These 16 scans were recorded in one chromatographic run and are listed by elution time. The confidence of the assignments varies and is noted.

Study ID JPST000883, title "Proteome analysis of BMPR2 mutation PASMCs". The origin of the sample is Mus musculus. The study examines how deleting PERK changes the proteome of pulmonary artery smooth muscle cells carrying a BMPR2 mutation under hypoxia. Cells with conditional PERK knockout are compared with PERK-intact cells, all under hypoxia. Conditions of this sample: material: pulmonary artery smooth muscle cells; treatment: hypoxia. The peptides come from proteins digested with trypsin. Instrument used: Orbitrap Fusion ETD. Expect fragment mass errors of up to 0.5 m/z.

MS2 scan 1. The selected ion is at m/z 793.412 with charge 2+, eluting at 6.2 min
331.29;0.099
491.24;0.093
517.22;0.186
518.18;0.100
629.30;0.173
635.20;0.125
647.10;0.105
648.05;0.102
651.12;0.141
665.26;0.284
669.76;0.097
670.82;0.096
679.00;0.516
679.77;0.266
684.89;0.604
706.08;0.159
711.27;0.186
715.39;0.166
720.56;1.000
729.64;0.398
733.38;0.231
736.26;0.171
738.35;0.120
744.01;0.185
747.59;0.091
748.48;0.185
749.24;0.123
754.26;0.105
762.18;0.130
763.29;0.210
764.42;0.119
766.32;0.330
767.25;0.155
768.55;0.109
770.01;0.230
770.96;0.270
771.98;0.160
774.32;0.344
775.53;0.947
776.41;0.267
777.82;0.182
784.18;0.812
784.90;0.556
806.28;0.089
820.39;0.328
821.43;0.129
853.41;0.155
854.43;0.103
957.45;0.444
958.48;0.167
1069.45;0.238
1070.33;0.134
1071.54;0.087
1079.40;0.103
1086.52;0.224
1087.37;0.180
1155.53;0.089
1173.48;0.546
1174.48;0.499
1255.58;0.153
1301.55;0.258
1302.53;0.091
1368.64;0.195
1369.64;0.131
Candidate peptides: {"VGKKSEHSSEGELAK": "firm, 99%"}
Theoretical neutral mass: 1584.8107 Da
Explained intensity: 53%
From protein: Basigin (Bsg, P18572)
Matched peaks:
  331.29 y(3)
  517.22 y(5)
  733.38 y(7)
  820.39 y(8)
  957.45 y(9)
  1086.52 y(10)
  1173.48 y(11)
  1301.55 y(12)
  744.01 y(14)(2+)
  629.30 b(6)
  766.32 b(7)
  853.41 b(8)
  1069.45 b(10)
  1255.58 b(12)
  1368.64 b(13)
  684.89 b(13)(2+)
  720.56 b(14)(2+)
  1155.53 y(11)-18
  738.35 a(7)
  715.39 y(13)(2+) or y(7)-18
  784.18 precursor-18(2+)
  767.25 b(7) 13C
  821.43 y(8) 13C
  854.43 b(8) 13C
  958.48 y(9) 13C
  1070.33 b(10) 13C
  1087.37 y(10) 13C
  1174.48 y(11) 13C
  1302.53 y(12) 13C
  1369.64 b(13) 13C

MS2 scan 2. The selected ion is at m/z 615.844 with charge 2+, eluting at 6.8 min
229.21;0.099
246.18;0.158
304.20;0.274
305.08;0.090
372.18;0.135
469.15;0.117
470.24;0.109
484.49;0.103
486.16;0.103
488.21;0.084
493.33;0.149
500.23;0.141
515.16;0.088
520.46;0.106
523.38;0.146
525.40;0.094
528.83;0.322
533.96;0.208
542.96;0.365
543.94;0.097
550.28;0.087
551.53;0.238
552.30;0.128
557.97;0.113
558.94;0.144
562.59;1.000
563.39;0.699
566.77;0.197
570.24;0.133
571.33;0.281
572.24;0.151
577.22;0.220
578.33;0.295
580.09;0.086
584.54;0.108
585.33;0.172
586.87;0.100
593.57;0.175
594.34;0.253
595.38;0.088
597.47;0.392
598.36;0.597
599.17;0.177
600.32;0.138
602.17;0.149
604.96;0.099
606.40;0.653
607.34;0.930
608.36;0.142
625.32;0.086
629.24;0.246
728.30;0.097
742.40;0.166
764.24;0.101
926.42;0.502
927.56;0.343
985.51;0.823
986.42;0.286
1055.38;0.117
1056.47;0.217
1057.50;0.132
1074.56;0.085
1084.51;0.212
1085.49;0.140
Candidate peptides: {"RSQKEINEVK": "firm, 99%"}
Theoretical neutral mass: 1229.6728 Da
Explained intensity: 25%
From protein: Cytoskeleton-associated protein 4 (Ckap4, Q8BMK4)
Matched peaks:
  246.18 y(2)
  602.17 y(5)
  1074.56 y(9)
  372.18 b(3)
  500.23 b(4)
  629.24 b(5)
  742.40 b(6)
  985.51 b(8)
  1084.51 b(9)
  542.96 b(9)(2+)
  229.21 y(2)-17
  606.40 precursor-18(2+)
  986.42 b(8) 13C
  1085.49 b(9) 13C

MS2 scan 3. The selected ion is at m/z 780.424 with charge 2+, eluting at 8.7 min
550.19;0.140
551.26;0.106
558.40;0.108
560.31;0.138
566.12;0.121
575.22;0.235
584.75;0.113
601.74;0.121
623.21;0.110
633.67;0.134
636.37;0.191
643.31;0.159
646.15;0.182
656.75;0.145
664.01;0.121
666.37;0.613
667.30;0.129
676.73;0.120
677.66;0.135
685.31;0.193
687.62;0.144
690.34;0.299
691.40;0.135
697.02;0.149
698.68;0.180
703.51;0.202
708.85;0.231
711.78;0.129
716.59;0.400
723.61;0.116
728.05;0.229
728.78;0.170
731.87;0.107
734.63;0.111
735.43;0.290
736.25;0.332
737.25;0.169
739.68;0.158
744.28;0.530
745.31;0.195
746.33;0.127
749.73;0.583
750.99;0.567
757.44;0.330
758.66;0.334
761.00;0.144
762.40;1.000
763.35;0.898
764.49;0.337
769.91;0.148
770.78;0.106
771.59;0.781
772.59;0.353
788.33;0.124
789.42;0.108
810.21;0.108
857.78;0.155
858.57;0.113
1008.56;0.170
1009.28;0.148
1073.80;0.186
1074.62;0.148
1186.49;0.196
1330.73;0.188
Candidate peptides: {"TQEKEQIKSLNNK": "firm, 98%"}
Theoretical neutral mass: 1558.8315 Da
Explained intensity: 14%
From protein: Keratin, type II cytoskeletal 8 (Krt8, P11679)
Matched peaks:
  575.22 y(5)
  703.51 y(6)
  1330.73 y(11)
  744.28 b(6)
  771.59 precursor-18(2+)
  745.31 b(6) 13C

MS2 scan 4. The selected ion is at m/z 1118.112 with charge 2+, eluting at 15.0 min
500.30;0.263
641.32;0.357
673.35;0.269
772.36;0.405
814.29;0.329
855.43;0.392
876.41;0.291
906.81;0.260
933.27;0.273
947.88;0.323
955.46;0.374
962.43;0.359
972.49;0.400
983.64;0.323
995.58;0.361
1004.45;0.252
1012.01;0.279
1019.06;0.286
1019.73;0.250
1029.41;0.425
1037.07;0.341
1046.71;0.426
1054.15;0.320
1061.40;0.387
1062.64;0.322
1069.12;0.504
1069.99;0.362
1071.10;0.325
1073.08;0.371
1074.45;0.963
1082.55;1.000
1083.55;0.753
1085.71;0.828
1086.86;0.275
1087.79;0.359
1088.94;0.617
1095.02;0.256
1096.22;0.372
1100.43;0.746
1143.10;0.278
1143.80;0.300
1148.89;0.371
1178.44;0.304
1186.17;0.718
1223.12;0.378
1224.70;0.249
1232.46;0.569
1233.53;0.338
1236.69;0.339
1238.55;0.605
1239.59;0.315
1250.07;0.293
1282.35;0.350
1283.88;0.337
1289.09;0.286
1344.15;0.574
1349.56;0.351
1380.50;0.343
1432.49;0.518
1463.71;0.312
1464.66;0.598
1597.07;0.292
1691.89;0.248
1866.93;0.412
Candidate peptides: {"SGPKPFSAPKPQTSPSPKPATK": "good, 90%"}
Theoretical neutral mass: 2234.2059 Da
Explained intensity: 10%
From protein: Adenylyl cyclase-associated protein 1 (Cap1, P40124)
Matched peaks:
  641.32 y(6)
  1238.55 y(12)
  1463.71 y(14)
  772.36 b(8)
  1691.89 b(17)
  673.35 a(7)
  1239.59 y(12) 13C

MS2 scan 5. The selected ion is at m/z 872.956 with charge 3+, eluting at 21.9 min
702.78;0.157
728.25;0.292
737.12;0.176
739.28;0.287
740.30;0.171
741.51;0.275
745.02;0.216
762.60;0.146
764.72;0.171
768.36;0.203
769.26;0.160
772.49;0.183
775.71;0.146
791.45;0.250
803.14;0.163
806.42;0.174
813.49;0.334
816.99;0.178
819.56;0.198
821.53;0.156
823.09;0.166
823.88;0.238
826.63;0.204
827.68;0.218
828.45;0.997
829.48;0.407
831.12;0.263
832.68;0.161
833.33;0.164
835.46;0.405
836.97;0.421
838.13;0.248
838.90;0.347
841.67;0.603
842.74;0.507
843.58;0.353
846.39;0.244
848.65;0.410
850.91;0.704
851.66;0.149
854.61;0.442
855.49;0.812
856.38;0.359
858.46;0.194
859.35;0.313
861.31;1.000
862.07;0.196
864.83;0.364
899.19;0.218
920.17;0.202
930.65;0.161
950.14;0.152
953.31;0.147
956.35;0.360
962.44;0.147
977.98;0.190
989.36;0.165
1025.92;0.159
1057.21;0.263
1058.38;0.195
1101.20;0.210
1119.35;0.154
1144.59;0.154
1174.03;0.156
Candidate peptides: {"GC(cam)GGGC(cam)GGDSGC(cam)C(cam)GSSSTGC(cam)C(cam)C(cam)FPR": "good, 90%"}
Theoretical neutral mass: 2615.8433 Da
Explained intensity: 19%
From protein: Cysteine-rich C-terminal 1 (Crct1, Q6PAI5)
Matched peaks:
  739.28 y(5)
  899.19 y(6)
  956.35 y(7)
  1057.21 y(8)
  768.36 y(13)(2+)
  848.65 y(14)(2+)
  920.17 y(16)(2+)
  977.98 y(17)(2+)
  737.12 b(16)(2+)
  850.91 b(19)-18(2+)
  740.30 y(5) 13C
  1058.38 y(8) 13C

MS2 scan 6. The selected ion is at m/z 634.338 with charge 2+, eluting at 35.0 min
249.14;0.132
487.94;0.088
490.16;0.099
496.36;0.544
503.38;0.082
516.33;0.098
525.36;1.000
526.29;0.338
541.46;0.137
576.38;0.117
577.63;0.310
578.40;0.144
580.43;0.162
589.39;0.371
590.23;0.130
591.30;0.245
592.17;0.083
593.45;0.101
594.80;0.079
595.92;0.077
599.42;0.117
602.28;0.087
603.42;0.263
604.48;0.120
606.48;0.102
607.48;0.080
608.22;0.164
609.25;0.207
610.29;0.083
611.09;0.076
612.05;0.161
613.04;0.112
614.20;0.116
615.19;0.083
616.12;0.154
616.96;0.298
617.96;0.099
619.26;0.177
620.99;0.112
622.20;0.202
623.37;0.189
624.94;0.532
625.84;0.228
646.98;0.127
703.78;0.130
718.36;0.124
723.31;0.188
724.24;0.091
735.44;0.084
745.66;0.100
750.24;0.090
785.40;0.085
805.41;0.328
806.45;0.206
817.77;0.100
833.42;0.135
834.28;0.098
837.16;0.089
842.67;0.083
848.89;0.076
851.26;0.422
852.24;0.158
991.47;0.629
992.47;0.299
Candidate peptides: {"IYWSDLSQKK": "firm, 99%"}
Theoretical neutral mass: 1266.6608 Da
Explained intensity: 31%
From protein: Low-density lipoprotein receptor (Ldlr, P35951)
Matched peaks:
  490.16 y(4)
  603.42 y(5)
  718.36 y(6)
  805.41 y(7)
  991.47 y(8)
  496.36 y(8)(2+)
  577.63 y(9)(2+)
  249.14 a(2)
  624.94 precursor-18(2+)
  604.48 y(5) 13C
  806.45 y(7) 13C
  992.47 y(8) 13C

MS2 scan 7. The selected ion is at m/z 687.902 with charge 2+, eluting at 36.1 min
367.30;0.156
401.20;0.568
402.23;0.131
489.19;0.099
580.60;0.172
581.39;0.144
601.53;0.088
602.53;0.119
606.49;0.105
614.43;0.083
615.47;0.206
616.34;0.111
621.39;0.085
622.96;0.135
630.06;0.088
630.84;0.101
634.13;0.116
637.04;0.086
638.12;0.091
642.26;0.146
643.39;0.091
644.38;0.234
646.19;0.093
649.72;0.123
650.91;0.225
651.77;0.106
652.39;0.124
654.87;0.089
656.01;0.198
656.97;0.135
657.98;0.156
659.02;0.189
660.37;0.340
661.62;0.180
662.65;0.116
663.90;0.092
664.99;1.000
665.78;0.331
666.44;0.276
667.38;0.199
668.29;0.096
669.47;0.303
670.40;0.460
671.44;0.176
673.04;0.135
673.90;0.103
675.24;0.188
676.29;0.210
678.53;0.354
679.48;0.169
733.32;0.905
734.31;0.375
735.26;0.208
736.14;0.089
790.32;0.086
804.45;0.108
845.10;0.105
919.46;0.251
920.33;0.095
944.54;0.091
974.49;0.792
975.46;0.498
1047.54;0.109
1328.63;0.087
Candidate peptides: {"TLLKDTTVTGLGR": "good, 85%"}
Theoretical neutral mass: 1373.7878 Da
Explained intensity: 8%
Matched peaks:
  602.53 y(6)
  804.45 y(8)
  919.46 y(9)
  1047.54 y(10)
  678.53 precursor-18(2+)
  920.33 y(9) 13C

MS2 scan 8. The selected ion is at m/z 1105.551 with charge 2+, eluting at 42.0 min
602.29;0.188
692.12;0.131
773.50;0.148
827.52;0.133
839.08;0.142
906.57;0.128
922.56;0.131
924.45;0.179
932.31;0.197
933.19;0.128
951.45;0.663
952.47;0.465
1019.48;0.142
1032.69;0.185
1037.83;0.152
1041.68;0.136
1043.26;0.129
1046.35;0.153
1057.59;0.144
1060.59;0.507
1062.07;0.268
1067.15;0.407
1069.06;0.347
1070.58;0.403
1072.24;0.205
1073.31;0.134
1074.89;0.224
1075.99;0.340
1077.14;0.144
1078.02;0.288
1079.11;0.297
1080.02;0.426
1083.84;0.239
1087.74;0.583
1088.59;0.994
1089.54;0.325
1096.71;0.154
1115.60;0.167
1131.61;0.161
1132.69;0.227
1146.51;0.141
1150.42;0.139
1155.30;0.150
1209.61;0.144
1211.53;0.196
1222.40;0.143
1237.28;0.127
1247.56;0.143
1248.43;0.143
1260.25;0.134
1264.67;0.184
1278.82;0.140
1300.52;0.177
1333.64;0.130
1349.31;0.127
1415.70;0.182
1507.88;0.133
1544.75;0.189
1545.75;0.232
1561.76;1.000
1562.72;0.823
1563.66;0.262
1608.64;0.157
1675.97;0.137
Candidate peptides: {"C(cam)VFELPAENAKPHDVEINK": "good, 90%"}
Theoretical neutral mass: 2209.0838 Da
Explained intensity: 30%
From protein: Vesicle-associated membrane protein-associated protein B (Vapb, Q9QY76)
Matched peaks:
  602.29 y(5)
  951.45 y(8)
  1150.42 y(10)
  1264.67 y(11)
  1561.76 y(14)
  1060.59 b(9)
  1131.61 b(10)
  1608.64 b(14)
  1247.56 y(11)-17
  1544.75 y(14)-17
  1096.71 precursor-18(2+)
  952.47 y(8) 13C
  1562.72 y(14) 13C

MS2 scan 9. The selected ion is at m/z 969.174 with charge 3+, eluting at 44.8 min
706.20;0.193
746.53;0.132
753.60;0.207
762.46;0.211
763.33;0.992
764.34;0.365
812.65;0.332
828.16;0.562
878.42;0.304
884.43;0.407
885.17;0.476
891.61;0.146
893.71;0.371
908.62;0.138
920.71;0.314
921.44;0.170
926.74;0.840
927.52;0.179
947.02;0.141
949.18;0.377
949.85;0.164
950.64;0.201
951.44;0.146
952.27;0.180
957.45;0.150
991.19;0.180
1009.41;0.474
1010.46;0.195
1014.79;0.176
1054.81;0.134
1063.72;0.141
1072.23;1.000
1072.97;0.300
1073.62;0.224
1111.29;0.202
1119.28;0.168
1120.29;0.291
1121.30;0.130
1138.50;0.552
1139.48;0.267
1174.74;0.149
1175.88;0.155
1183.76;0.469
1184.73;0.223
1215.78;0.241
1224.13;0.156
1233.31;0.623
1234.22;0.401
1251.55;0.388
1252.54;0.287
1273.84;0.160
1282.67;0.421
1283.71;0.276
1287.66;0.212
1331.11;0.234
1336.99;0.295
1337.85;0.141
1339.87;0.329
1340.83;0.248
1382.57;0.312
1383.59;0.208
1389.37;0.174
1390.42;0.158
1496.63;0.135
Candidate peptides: not identified

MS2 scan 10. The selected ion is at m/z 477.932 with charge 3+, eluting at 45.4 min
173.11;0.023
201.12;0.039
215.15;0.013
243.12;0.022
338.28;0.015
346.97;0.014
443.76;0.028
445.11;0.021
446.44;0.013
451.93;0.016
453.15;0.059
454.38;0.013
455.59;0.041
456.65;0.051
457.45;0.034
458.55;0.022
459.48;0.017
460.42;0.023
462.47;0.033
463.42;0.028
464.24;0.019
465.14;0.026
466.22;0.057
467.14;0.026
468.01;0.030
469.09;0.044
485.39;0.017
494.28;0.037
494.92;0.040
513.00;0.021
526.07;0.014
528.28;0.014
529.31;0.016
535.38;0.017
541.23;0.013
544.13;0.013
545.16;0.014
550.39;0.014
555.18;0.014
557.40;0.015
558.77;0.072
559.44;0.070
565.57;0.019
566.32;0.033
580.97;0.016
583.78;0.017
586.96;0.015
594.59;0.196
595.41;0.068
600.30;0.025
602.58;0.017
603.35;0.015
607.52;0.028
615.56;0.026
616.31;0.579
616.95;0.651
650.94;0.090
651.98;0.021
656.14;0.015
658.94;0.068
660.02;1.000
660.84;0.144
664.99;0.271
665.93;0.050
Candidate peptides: {"LSDETLLEISRR": "fair, 70%"}
Matched peaks:
  443.76 y(7)(2+)
  494.28 y(8)(2+)
  558.77 y(9)(2+)
  616.31 y(10)(2+)
  201.12 b(2)
  445.11 b(4)
  650.94 y(11)-18(2+)
  660.02 y(11)(2+) or y(5)

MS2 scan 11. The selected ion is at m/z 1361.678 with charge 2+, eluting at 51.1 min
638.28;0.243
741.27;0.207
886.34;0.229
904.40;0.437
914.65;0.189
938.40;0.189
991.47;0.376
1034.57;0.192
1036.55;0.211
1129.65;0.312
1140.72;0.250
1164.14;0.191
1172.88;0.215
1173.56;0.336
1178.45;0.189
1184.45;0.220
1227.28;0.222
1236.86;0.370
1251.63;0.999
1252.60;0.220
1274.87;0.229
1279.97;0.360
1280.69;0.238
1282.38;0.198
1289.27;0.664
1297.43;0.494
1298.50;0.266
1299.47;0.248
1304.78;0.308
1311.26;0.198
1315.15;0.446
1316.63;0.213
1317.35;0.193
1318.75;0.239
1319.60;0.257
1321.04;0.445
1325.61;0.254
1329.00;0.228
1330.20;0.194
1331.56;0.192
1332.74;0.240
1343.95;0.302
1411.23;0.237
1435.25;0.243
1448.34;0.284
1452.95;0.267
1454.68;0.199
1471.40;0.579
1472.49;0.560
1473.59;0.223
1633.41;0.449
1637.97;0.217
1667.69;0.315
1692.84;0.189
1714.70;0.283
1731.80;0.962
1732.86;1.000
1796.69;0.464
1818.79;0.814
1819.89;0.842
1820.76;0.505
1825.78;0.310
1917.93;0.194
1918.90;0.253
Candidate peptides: {"SYKGGPGSAVSPYPSFNVSSDVAALHK": "good, 90%"}
Theoretical neutral mass: 2721.3398 Da
Explained intensity: 37%
From protein: Annexin A1 (Anxa1, P10107)
Matched peaks:
  638.28 y(6)
  1140.72 y(11)
  1731.80 y(16)
  1818.79 y(17)
  1917.93 y(18)
  1172.88 y(24)(2+)
  1236.86 y(25)(2+)
  904.40 b(10)
  991.47 b(11)
  1251.63 b(13)
  1454.68 y(14)-17
  1714.70 y(16)-17
  886.34 b(10)-18
  1331.56 b(14)-17
  1252.60 b(13) 13C
  1732.86 y(16) 13C
  1819.89 y(17) 13C
  1918.90 y(18) 13C

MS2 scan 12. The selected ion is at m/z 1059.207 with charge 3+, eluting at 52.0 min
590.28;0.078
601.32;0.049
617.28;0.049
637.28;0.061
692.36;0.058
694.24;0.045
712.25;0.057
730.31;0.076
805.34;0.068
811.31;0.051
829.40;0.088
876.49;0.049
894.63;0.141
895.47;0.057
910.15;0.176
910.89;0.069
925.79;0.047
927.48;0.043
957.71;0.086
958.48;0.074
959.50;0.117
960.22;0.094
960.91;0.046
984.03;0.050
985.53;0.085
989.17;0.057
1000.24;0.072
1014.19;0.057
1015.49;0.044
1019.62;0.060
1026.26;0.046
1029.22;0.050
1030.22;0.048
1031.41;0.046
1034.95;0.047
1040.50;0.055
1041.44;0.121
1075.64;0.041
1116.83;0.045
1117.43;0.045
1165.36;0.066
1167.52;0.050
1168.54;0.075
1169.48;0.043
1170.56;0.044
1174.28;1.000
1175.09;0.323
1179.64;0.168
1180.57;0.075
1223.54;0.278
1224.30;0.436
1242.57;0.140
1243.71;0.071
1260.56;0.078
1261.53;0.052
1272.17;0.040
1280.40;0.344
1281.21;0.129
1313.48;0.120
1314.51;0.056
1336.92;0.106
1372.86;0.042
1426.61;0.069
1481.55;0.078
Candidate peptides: {"SSEEALIVPPDAVAVDC(cam)KDPGDVVPVGQRR": "good, 90%"}
Theoretical neutral mass: 3174.5979 Da
Explained intensity: 35%
From protein: Integral membrane protein 2B (Itm2b, O89051)
Matched peaks:
  1179.64 y(11)
  984.03 y(18)(2+)
  1019.62 y(19)(2+)
  1174.28 y(22)(2+)
  1280.40 y(24)(2+)
  1336.92 y(25)(2+)
  617.28 b(6)
  730.31 b(7)
  829.40 b(8)
  1223.54 y(23)(2+) or b(24)-18(2+)
  1180.57 y(11) 13C

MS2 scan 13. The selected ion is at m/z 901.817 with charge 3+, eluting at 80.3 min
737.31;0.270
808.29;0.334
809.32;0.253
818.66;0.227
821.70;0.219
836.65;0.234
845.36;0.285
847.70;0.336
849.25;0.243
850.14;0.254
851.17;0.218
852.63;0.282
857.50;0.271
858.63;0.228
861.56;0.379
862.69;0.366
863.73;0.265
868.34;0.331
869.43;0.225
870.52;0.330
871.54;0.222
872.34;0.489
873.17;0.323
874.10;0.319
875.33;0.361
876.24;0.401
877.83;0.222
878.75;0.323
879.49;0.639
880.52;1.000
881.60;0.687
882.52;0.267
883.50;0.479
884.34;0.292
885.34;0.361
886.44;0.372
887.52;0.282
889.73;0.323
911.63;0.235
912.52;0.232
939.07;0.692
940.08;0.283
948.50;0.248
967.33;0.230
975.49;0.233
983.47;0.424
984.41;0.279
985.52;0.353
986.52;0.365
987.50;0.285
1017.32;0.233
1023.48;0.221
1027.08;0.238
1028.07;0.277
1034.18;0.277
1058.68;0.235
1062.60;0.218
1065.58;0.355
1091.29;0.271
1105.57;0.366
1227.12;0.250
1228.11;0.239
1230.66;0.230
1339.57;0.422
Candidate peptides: {"FVAVLGGNVKQNPTTQSLSQTGSELK": "speculative, 35%"}
Matched peaks:
  849.25 y(8)
  857.50 b(9)
  985.52 b(10)

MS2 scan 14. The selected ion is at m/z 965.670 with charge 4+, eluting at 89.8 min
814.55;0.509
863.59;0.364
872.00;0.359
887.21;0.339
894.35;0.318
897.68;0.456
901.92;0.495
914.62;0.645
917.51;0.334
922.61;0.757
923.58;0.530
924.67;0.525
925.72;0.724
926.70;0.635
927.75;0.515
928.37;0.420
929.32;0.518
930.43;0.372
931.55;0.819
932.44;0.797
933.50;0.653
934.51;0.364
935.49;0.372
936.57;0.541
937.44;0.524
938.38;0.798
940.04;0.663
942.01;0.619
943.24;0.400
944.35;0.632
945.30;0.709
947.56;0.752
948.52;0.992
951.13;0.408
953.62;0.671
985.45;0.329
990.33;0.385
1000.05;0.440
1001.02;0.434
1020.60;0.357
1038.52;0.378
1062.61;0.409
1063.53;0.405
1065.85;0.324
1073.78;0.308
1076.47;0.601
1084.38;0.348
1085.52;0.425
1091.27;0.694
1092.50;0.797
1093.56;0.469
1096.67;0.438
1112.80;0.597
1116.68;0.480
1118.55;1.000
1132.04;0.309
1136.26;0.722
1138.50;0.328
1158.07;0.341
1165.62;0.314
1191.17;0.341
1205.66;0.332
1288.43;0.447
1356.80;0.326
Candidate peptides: {"WYTSYAC(cam)PEEPLEC(cam)MVTDPSMMEQYDLSSLVK": "tentative, 60%"}
Matched peaks:
  922.61 y(16)(2+)
  1165.62 b(19)(2+)

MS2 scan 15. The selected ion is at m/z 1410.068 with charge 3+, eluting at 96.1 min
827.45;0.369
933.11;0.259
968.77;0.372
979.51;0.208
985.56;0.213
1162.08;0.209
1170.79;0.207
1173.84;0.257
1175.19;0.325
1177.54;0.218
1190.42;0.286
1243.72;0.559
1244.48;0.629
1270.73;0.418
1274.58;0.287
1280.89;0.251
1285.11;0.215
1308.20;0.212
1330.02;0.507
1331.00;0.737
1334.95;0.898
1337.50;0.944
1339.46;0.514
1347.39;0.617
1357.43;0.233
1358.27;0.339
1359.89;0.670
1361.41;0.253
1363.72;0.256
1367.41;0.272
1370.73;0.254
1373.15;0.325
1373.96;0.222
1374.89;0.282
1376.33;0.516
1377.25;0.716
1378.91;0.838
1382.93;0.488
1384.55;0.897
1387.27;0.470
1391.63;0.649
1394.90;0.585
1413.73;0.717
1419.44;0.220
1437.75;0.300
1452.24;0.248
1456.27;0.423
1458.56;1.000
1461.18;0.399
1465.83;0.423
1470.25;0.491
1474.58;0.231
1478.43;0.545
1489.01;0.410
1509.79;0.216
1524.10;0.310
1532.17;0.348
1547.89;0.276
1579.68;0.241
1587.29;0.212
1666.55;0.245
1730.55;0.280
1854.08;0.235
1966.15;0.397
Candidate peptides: no confident match

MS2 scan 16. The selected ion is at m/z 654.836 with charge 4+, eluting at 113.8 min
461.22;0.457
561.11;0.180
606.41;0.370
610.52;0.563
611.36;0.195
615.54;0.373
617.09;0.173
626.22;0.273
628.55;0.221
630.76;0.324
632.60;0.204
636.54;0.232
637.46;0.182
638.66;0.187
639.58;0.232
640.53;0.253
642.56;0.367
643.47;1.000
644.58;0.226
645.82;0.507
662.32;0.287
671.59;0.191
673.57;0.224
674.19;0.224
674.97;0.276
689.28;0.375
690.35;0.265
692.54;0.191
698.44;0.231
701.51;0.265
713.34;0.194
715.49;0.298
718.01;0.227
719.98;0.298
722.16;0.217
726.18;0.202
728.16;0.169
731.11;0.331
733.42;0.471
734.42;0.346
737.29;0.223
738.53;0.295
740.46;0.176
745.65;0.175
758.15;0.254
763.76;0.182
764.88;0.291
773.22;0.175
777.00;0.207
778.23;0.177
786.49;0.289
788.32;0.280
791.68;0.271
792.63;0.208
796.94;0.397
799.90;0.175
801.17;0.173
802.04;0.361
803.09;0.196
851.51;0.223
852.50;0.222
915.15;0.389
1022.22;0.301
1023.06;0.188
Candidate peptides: {"INAWTAQSNSAKEWLQVDLGTQR": "good, 90%"}
Theoretical neutral mass: 2615.3092 Da
Explained intensity: 12%
From protein: Lactadherin (Mfge8, P21956)
Matched peaks:
  461.22 y(4)
  689.28 y(6)
  788.32 y(7)
  701.51 b(13)(2+)
  915.15 b(16)(2+)
  1022.22 b(18)(2+)